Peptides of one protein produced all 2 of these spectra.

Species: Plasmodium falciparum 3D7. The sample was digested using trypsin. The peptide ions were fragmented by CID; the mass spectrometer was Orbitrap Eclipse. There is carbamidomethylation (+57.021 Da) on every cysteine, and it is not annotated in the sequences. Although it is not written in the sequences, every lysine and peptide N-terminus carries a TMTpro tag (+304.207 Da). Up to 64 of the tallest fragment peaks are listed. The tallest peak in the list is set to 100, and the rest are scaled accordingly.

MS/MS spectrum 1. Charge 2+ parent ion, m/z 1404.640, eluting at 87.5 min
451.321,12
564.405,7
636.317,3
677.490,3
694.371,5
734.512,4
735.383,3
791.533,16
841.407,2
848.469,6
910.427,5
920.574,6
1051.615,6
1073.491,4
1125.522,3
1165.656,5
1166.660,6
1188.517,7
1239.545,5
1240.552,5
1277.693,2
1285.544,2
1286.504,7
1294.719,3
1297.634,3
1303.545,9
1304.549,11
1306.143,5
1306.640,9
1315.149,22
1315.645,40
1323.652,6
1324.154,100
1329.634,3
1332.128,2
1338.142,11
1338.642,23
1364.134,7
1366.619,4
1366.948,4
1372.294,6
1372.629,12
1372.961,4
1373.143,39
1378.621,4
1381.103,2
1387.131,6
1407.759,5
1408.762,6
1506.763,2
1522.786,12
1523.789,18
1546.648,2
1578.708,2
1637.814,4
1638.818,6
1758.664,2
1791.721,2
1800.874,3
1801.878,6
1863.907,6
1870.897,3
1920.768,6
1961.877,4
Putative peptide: SSTNM(+15.99)S(+79.97)YDDNQNMEGGLLK - near certain, 98%
Assignments: 1523.789 -> y11 iso1, 791.533 -> y5, 451.321 -> y1, 1522.786 -> y11, 1304.549 -> b9-H3PO4 iso1, 1303.545 -> b9-H3PO4, 1286.504 -> b8, 1188.517 -> b8-H3PO4, 564.405 -> y2, 1408.762 -> y10 iso1, 920.574 -> y6, 1051.615 -> y7, 1166.660 -> y8 iso1, 1638.818 -> y12 iso1, 1801.878 -> y13 iso1, 910.427 -> b6-H3PO4, 1165.656 -> y8, 694.371 -> b4, 1407.759 -> y10, 1637.814 -> y12, 1073.491 -> b7-H3PO4, 734.512 -> y4, 1800.874 -> y13, 677.490 -> y3, 841.407 -> b5

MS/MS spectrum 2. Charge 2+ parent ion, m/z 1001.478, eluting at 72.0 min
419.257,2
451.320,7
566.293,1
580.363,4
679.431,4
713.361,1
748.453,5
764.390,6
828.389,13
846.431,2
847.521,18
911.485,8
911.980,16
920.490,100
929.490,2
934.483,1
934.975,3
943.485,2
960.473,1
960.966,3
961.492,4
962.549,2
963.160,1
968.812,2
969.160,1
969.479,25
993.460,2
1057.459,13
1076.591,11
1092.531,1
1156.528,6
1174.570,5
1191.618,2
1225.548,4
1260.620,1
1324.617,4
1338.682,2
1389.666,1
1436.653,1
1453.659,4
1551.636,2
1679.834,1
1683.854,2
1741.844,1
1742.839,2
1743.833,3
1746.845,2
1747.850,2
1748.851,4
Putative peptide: NM(+15.99)FDNDVS(+79.97)VEK - near certain, 99%
Assignments: 969.479 -> prec-CH4SO^2+, 847.521 -> y5-H3PO4, 1057.459 -> b6, 828.389 -> b4, 1076.591 -> y7-H3PO4, 451.320 -> y1, 1156.528 -> b7, 764.390 -> b4-CH4SO, 1174.570 -> y7, 748.453 -> y4-H3PO4, 1225.548 -> b8-H3PO4, 580.363 -> y2, 1453.659 -> b10-H3PO4, 1324.617 -> b9-H3PO4, 679.431 -> y3, 1551.636 -> b10, 993.460 -> b6-CH4SO, 846.431 -> y4, 1338.682 -> y9-H3PO4, 1191.618 -> y8-H3PO4, 419.257 -> b1, 962.549 -> y6-H3PO4, 1092.531 -> b7-CH4SO, 713.361 -> b3, 1436.653 -> y9, 566.293 -> b2

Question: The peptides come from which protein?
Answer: Myosin E, putative (PF3D7_0613900, C6KSY1).